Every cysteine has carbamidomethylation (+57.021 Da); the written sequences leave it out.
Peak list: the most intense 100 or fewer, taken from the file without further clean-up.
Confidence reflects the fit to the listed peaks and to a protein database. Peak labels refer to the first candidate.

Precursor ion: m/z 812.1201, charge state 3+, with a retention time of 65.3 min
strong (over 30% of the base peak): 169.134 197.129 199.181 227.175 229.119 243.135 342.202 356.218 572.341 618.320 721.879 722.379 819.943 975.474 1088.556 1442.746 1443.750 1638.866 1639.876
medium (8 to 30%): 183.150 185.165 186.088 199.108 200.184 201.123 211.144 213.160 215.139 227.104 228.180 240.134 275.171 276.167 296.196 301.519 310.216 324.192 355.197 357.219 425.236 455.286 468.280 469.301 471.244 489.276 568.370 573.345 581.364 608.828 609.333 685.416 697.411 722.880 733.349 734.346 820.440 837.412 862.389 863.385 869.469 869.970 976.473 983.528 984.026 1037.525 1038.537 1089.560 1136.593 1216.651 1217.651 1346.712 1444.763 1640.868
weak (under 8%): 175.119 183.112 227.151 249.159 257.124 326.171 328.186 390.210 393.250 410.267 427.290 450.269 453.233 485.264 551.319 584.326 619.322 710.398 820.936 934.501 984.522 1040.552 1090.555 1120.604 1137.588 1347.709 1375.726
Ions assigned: 175.119 y1; 276.167 y2; 390.210 y3; 489.276 y4; 618.320 y5; 733.349 y6; 862.389 y7; 975.474 y8; 1088.556 y9; 1216.651 y10; 608.828 y10++; 1442.746 y12; 721.879 y12++; 1638.866 y14; 819.943 y14++; 869.469 y15++; 983.528 y17++; 227.175 b2; 356.218 b3; 469.301 b4; 568.370 b5; 697.411 b6; 199.181 a2; 169.134 VP-CO internal; 185.165 LV-CO internal; 197.129 VP internal; 199.108 PE-CO internal; 201.123 VE-CO internal; 213.160 LV internal; 215.139 LE-CO internal; 227.104 PE internal; 229.119 VE internal; 243.135 LE internal; 296.196 VPV internal; 324.192 ELV-H2O internal; 326.171 EVP internal; 328.186 VEV internal; 342.202 ELV internal; 355.197 PEK internal; 393.250 VPVP internal; 425.236 VEVP internal; 455.286 LELV internal; 468.280 PEKL internal; 471.244 ELVE internal; 551.319 PVPEK internal; 581.364 PEKLL internal; 200.184 a2 M+1; 228.180 b2 M+1; 357.219 b3 M+1; 609.333 y10++ M+1; 619.322 y5 M+1; 722.379 y12++ M+1; 722.880 y12++ M+2; 734.346 y6 M+1; 820.440 y14++ M+1; 820.936 y14++ M+2; 863.385 y7 M+1; 869.970 y15++ M+1; 976.473 y8 M+1; 984.026 y17++ M+1; 984.522 y17++ M+2; 1089.560 y9 M+1; 1090.555 y9 M+2; 1217.651 y10 M+1; 1443.750 y12 M+1; 1444.763 y12 M+2; 1639.876 y14 M+1; 1640.868 y14 M+2
What it could be:
  LLELVEVPVPEKLLEDEVNTR (very strong, 99%)
PTMs: none
Formula: C109H184N26O36
Calculated mass: 2433.3367 Da
Precursor error: +0.7 ppm
Intensity explained: 83%
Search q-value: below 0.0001

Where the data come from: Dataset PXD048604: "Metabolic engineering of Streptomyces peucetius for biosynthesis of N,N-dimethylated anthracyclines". Sampled organism(s): Streptomyces peucetius subsp. caesius. Digestion protease: trypsin. Instrument used: Q Exactive HF. Fragmentation used: HCD.